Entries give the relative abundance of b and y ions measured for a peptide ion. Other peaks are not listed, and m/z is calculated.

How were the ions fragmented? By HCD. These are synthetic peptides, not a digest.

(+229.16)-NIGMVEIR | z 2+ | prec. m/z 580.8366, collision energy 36
• pk 175.119 46.00 [y1]
• pk 288.203 100.00 [y2]
• pk 344.213 30.00 [b1]
• pk 417.246 3.00 [y3]
• pk 457.297 16.00 [b2]
• pk 514.319 27.00 [b3]
• pk 516.314 4.00 [y4]
• pk 645.359 64.99 [b4]
• pk 647.354 4.00 [y5]
• pk 704.376 24.00 [y6]
• pk 744.428 43.99 [b5]
• pk 817.460 18.99 [y7]
• pk 873.470 91.99 [b6]
• pk 986.554 11.00 [b7]

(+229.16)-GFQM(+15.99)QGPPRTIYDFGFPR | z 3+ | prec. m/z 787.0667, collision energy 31
• pk 272.172 6.67 [y2]
• pk 623.330 100.00 [y5]
• pk 733.383 13.33 [y12++]
• pk 868.935 60.01 [b13++]
• pk 894.434 6.67 [b6]
• pk 970.980 13.33 [b15++]
• pk 1044.514 13.33 [b16++]
• pk 1115.552 6.67 [y9]

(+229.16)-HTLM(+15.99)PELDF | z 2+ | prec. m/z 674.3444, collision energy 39
• pk 166.086 17.00 [y1]
• pk 281.113 15.00 [y2]
• pk 364.702 100.00 [b4++]
• pk 367.229 38.99 [b1]
• pk 394.197 3.00 [y3]
• pk 413.228 2.00 [b5++]
• pk 468.277 50.98 [b2]
• pk 477.749 10.00 [b6++]
• pk 581.361 91.02 [b3]
• pk 620.293 6.00 [y5]
• pk 728.396 81.98 [b4]
• pk 954.492 5.00 [b6]
• pk 1067.576 1.00 [b7]

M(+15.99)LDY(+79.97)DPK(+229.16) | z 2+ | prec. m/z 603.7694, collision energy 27
• pk 261.127 28.00 [b2]
• pk 376.154 13.00 [b3]
• pk 376.276 9.00 [y1]
• pk 473.328 100.00 [y2]
• pk 473.710 10.00 [y5++]
• pk 530.252 5.00 [y6++]
• pk 588.355 18.99 [y3]
• pk 619.183 10.00 [b4]
• pk 734.210 20.00 [b5]
• pk 831.385 15.00 [y4]
• pk 946.412 36.01 [y5]
• pk 1059.496 3.00 [y6]

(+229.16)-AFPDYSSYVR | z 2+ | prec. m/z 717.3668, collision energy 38
• pk 175.119 71.00 [y1]
• pk 274.187 7.00 [y2]
• pk 301.207 99.02 [b1]
• pk 437.251 5.00 [y3]
• pk 448.276 64.99 [b2]
• pk 524.283 6.00 [y4]
• pk 545.328 2.00 [b3]
• pk 611.315 7.00 [y5]
• pk 660.355 68.99 [b4]
• pk 774.378 100.00 [y6]
• pk 823.419 11.00 [b5]
• pk 889.405 6.00 [y7]
• pk 910.451 10.00 [b6]
• pk 986.458 43.99 [y8]
• pk 997.483 20.00 [b7]
• pk 1133.526 22.00 [y9]
• pk 1160.546 8.00 [b8]

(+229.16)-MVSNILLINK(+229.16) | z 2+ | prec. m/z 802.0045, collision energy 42
• pk 361.211 87.01 [b1]
• pk 376.276 56.01 [y1]
• pk 460.279 48.00 [b2]
• pk 490.319 49.00 [y2]
• pk 547.311 29.00 [b3]
• pk 603.403 33.01 [y3]
• pk 661.354 100.00 [b4]
• pk 716.487 32.01 [y4]
• pk 774.438 68.99 [b5]
• pk 829.571 21.00 [y5]
• pk 887.522 54.00 [b6]
• pk 942.655 3.00 [y6]
• pk 1000.606 22.00 [b7]
• pk 1113.690 4.00 [b8]
• pk 1143.730 5.00 [y8]

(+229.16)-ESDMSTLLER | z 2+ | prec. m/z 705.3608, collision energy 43
• pk 175.119 100.00 [y1]
• pk 304.162 10.00 [y2]
• pk 359.213 21.00 [b1]
• pk 417.246 4.00 [y3]
• pk 446.245 8.00 [b2]
• pk 530.330 7.00 [y4]
• pk 561.272 60.99 [b3]
• pk 692.312 20.00 [b4]
• pk 718.409 6.00 [y6]
• pk 779.344 28.00 [b5]
• pk 849.450 32.01 [y7]
• pk 880.392 40.99 [b6]
• pk 993.476 18.99 [b7]
• pk 1051.509 11.00 [y9]
• pk 1235.603 6.00 [b9]

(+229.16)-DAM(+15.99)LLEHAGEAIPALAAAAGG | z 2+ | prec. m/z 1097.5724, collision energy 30
• pk 204.098 3.00 [y3]
• pk 275.135 1.00 [y4]
• pk 345.197 3.00 [b1]
• pk 346.172 1.00 [y5]
• pk 416.234 1.00 [b2]
• pk 417.209 2.00 [y6]
• pk 530.293 1.00 [y7]
• pk 563.270 2.00 [b3]
• pk 656.824 16.00 [b10++]
• pk 676.354 2.00 [b4]
• pk 692.342 71.00 [b11++]
• pk 698.383 29.00 [y9]
• pk 748.884 100.00 [b12++]
• pk 789.438 4.00 [b5]
• pk 797.411 6.00 [b13++]
• pk 811.467 2.00 [y10]
• pk 832.929 25.00 [b14++]
• pk 889.471 26.00 [b15++]
• pk 889.959 18.99 [y19++]
• pk 918.480 8.00 [b6]
• pk 924.990 36.01 [b16++]
• pk 925.477 27.00 [y20++]
• pk 960.509 36.01 [b17++]
• pk 996.027 26.00 [b18++]
• pk 1031.546 15.00 [b19++]
• pk 1055.539 6.00 [b7]
• pk 1060.056 4.00 [b20++]
• pk 1126.576 5.00 [b8]
• pk 1183.598 2.00 [b9]
• pk 1276.664 2.00 [y15]
• pk 1312.641 4.00 [b10]
• pk 1383.678 11.00 [b11]
• pk 1405.707 1.00 [y16]
• pk 1496.762 29.00 [b12]

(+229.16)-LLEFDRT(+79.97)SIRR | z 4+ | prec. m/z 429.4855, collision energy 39
• pk 175.119 60.99 [y1]
• pk 222.656 3.00 [y3++]
• pk 266.172 4.00 [y4++]
• pk 331.220 3.00 [y2]
• pk 343.254 100.00 [b1]
• pk 456.338 46.00 [b2]
• pk 502.292 2.00 [b6++]
• pk 531.336 2.00 [y4]
• pk 585.381 26.00 [b3]
• pk 847.476 5.00 [b5]

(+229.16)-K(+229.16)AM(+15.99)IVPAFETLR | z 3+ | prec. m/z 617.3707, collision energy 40
• pk 175.119 49.00 [y1]
• pk 288.203 7.00 [y2]
• pk 294.218 15.00 [b1++]
• pk 329.736 32.01 [b2++]
• pk 389.251 22.00 [y3]
• pk 403.254 37.99 [b3++]
• pk 417.229 9.00 [y7++]
• pk 459.796 17.00 [b4++]
• pk 509.330 21.00 [b5++]
• pk 518.293 6.00 [y4]
• pk 557.857 2.00 [b6++]
• pk 587.428 8.00 [b1]
• pk 593.375 11.00 [b7++]
• pk 658.465 7.00 [b2]
• pk 665.362 15.00 [y5]
• pk 666.909 2.00 [b8++]
• pk 731.431 2.00 [b9++]
• pk 736.399 18.99 [y6]
• pk 805.501 4.00 [b3]
• pk 833.452 100.00 [y7]
• pk 918.585 3.00 [b4]
• pk 932.520 17.00 [y8]
• pk 1017.653 4.00 [b5]
• pk 1045.604 10.00 [y9]

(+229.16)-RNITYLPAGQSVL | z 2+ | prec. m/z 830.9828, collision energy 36
• pk 132.102 5.00 [y1]
• pk 231.170 14.00 [y2]
• pk 318.202 3.00 [y3]
• pk 386.271 11.00 [b1]
• pk 446.261 1.00 [y4]
• pk 495.800 68.99 [b6++]
• pk 500.314 9.00 [b2]
• pk 544.327 39.99 [b7++]
• pk 579.845 41.99 [b8++]
• pk 608.356 43.99 [b9++]
• pk 613.398 6.00 [b3]
• pk 671.372 20.00 [y7]
• pk 672.385 100.00 [b10++]
• pk 714.446 13.00 [b4]
• pk 715.901 56.98 [b11++]
• pk 765.435 8.00 [b12++]
• pk 784.456 3.00 [y8]
• pk 877.509 45.00 [b5]
• pk 990.593 83.01 [b6]
• pk 1087.646 3.00 [b7]
• pk 1158.683 15.00 [b8]
• pk 1215.705 25.00 [b9]
• pk 1343.763 8.00 [b10]
• pk 1430.795 5.00 [b11]